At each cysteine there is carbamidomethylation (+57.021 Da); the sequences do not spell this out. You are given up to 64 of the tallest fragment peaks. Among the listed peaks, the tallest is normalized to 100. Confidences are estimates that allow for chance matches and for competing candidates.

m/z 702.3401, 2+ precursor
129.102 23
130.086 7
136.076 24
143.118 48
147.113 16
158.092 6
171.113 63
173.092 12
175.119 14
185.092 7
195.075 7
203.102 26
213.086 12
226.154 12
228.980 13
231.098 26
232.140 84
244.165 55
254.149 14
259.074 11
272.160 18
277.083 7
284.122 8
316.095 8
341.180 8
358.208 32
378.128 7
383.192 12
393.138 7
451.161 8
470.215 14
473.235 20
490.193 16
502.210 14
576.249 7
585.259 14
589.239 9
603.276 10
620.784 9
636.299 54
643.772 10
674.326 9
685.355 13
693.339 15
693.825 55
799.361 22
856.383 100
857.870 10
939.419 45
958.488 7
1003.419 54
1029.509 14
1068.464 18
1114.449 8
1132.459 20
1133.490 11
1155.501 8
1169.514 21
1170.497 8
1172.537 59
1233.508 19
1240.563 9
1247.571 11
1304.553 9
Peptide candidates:
  RECPNSLSIDGR (probable, 90%)
Chemical formula: C55H94N20O21S
Precursor error: +2.4 ppm
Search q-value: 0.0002
What each peak is:
ion	m/z
y1-17	158.092
y1	175.119
y2	232.140
prec-18^2+	693.339
prec-17^2+	693.825
y9	958.488
b10-17	1155.501
b10	1172.537
y11	1247.571

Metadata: Sample conditions: organism: Metallosphaera javensis; material: whole cells; treatment: none (host monoculture). The proteins underwent trypsin digestion. MS/MS on Orbitrap Exploris 480, fragmentation by HCD.